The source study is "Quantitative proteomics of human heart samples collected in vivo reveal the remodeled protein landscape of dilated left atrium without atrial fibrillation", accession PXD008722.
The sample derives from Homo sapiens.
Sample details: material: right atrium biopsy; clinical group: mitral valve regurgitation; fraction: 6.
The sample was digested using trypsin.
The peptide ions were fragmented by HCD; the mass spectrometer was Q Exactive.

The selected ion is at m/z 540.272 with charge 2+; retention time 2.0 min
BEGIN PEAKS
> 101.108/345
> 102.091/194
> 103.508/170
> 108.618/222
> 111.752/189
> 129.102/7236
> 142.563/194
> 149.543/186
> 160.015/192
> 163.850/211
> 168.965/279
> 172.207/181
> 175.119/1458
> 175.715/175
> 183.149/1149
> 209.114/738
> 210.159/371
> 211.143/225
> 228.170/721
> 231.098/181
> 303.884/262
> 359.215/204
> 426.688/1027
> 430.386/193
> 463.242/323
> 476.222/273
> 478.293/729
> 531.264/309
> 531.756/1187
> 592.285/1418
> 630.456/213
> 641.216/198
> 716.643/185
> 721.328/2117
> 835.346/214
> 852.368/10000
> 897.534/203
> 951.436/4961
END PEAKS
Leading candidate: KVMEEC[Carbamidomethyl]KR, very strong
PTMs: carbamidomethylation on C6
Calculated monoisotopic mass: 1078.5263 Da
Intensity explained: 65%
Bond coverage: 6 of 7
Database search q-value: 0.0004
Precursor neutral mass: 1078.529 Da
Order not shown by the fragments: C6-K7
Fragment assignments:
BEGIN PEAKS
> 101.108/345 a1
> 102.091/194 ?
> 103.508/170 ?
> 108.618/222 ?
> 111.752/189 ?
> 129.102/7236 ?
> 142.563/194 ?
> 149.543/186 ?
> 160.015/192 ?
> 163.850/211 ?
> 168.965/279 ?
> 172.207/181 ?
> 175.119/1458 y1
> 175.715/175 ?
> 183.149/1149 ?
> 209.114/738 ?
> 210.159/371 b2-18
> 211.143/225 b2-17
> 228.170/721 b2
> 231.098/181 ?
> 303.884/262 ?
> 359.215/204 ?
> 426.688/1027 y6^2
> 430.386/193 ?
> 463.242/323 y3
> 476.222/273 y7^2
> 478.293/729 ?
> 531.264/309 precursor-18^2
> 531.756/1187 precursor-17^2
> 592.285/1418 y4
> 630.456/213 ?
> 641.216/198 ?
> 716.643/185 ?
> 721.328/2117 y5
> 835.346/214 y6-17
> 852.368/10000 y6
> 897.534/203 ?
> 951.436/4961 y7
END PEAKS